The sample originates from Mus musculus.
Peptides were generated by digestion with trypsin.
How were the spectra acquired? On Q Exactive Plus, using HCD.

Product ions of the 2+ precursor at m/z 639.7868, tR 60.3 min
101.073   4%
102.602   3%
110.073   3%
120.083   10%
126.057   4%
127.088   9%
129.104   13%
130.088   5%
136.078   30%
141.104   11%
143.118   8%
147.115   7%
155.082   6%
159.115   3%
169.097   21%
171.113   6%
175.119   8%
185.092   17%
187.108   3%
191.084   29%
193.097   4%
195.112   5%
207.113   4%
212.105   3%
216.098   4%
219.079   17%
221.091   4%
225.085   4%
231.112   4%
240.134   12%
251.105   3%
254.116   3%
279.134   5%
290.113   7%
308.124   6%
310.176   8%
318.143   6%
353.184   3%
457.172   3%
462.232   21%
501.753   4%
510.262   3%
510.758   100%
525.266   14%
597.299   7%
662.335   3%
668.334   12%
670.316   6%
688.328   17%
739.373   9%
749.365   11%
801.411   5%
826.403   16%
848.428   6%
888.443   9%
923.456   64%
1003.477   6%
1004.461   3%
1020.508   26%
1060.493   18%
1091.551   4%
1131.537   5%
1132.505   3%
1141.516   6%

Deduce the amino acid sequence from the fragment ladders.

For the precursor at m/z 639.7868 in charge state 2+, the neutral mass is 1277.559 Da.

From the C-terminus, the y series, with water plus one proton (19.018) as its origin:
y1 147.115: +128.097 = K
y2 310.176: +163.061 = Y
y4 525.266: +215.090 = a gap consistent with N + T, or Q + S
y5 688.328: +163.062 = Y
y6 801.411: +113.083 = L/I
y7 888.443: +87.032 = S
y8 1003.477: +115.034 = D
y9 1060.493: +57.016 = G
y10 1131.537: +71.044 = A
From the final y ion to the whole peptide (MH+): 147.03 = M(+15.99)

Reading, N- to C-terminus: M[+15.9949]AGDSLY[215.090 Da]YK (unresolved stretches are given as masses). L stands for leucine or isoleucine, which have the same mass.

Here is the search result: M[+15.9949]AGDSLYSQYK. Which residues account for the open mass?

Gap 215.090 -> SQ (215.091)
Its calculated mass is 1277.560 Da, and the precursor gives 1277.559.

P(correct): 0.99
Peak assignments: 147.115 (y1) | 310.176 (y2) | 525.266 (y4) | 688.328 (y5) | 801.411 (y6) | 888.443 (y7) | 1003.477 (y8) | 1060.493 (y9) | 1131.537 (y10) | 219.079 (b2) | 130.088 (y1-NH3) | 670.316 (y5-H2O) | 155.082 (b2-CH4SO) | 212.105 (b3-CH4SO) | 191.084 (a2) | 136.078 (imm Y)
Probably co-isolated: VSAPPSAASTFSR (2+), giving 175.119 (y1) | 187.108 (b2) | 597.299 (y5) | 668.334 (y6) | 739.373 (y7) | 826.403 (y8) | 923.456 (y9) | 1020.508 (y10) | 1091.551 (y11)